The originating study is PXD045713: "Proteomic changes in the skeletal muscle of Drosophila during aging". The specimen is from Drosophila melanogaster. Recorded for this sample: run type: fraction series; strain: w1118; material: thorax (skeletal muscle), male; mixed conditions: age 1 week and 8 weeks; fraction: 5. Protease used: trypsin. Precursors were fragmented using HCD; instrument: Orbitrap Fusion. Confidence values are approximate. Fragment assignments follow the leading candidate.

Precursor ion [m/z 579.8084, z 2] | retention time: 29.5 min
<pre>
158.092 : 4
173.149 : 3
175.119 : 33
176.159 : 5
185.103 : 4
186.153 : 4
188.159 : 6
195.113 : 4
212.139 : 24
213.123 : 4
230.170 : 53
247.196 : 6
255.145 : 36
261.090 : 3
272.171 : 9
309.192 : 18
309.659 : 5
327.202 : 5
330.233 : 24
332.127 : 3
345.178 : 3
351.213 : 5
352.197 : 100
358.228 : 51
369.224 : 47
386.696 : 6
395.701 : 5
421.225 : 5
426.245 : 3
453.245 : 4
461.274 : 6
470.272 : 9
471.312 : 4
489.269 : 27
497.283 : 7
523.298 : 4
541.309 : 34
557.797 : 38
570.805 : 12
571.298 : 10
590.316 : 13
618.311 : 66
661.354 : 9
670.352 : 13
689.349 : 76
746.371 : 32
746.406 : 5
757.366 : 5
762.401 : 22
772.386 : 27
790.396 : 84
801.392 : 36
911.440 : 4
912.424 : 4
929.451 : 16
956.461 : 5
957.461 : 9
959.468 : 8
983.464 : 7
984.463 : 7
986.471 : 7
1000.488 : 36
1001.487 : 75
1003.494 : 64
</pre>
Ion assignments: 175.119 is y1; 272.171 is y2; 369.224 is y3; 470.272 is y4; 541.309 is y5; 670.352 is y6; 801.392 is y7; 358.228 is b1; 489.269 is b2; 618.311 is b3; 689.349 is b4; 790.396 is b5; 158.092 is y1-17; 255.145 is y2-17; 351.213 is y3-18; 352.197 is y3-17; 453.245 is y4-17; 523.298 is y5-18; 772.386 is b5-18; 330.233 is a1; 461.274 is a2; 590.316 is a3; 661.354 is a4; 762.401 is a5; 570.805 is precursor-18^2+; 571.298 is precursor-17^2+; 195.113 is int(PP); 261.090 is int(ME); 332.127 is int(MEA); 230.170 is intact tag
Proposed sequence: [+229.1629]-QMEATPPR
Confidence: 0.99
Formula: C46[13C]4H84N13[15N]O15S
Mass error: -3.7 ppm
Species: Drosophila melanogaster
Precursor neutral mass: 1157.602 Da